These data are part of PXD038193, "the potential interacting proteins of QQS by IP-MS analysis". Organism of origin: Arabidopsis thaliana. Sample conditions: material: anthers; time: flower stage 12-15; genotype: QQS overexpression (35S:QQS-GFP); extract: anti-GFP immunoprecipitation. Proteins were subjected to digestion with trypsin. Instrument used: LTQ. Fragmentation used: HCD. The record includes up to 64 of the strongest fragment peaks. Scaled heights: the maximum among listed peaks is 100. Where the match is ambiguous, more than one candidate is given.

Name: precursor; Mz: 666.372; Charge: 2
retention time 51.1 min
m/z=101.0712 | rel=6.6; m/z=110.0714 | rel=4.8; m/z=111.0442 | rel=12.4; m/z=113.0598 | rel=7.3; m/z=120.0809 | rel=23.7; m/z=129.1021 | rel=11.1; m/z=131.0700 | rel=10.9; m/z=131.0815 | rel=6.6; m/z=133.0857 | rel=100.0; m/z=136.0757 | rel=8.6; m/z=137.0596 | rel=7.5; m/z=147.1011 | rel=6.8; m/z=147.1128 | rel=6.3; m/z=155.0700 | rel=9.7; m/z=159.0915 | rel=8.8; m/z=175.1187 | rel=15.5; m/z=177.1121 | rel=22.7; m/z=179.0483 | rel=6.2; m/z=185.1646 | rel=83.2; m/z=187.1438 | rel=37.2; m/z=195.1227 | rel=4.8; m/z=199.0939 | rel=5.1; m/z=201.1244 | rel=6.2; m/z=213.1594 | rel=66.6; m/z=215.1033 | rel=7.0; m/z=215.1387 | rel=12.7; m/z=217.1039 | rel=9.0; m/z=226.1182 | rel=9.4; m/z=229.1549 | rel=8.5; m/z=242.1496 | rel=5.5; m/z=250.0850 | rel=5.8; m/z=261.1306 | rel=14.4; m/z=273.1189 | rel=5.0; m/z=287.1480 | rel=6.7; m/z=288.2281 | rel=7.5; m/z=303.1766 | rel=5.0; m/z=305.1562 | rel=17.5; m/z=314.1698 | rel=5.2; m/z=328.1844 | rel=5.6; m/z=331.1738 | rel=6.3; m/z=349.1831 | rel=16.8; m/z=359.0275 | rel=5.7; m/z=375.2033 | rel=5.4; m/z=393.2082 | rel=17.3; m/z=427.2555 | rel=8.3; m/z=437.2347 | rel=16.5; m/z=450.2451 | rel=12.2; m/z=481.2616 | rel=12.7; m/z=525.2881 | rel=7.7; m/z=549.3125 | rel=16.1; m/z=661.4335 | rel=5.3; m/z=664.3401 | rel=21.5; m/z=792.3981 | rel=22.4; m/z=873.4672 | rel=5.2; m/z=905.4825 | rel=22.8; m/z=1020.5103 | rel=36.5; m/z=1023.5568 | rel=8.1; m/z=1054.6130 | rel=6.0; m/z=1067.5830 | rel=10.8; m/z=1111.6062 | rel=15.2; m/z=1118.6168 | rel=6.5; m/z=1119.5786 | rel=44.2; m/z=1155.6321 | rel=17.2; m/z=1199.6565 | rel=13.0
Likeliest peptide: LVVDLQDVFQR (0.99)
Chemical formula: C60H98N16O18
Calculated monoisotopic mass: 1330.7245 Da
Share of listed intensity explained: 42%
Bond coverage: 9 of 10
Residues the ladder does not order: L1-V2
Explained peaks: 175.1187 -> y1, 303.1766 -> y2, 450.2451 -> y3, 549.3125 -> y4, 664.3401 -> y5, 792.3981 -> y6, 905.4825 -> y7, 1020.5103 -> y8, 1119.5786 -> y9, 213.1594 -> b2, 427.2555 -> b4, 185.1646 -> a2, 314.1698 -> internal VVD, 328.1844 -> internal VDL, 375.2033 -> internal VFQ, 101.0712 -> imm Q, 120.0809 -> imm F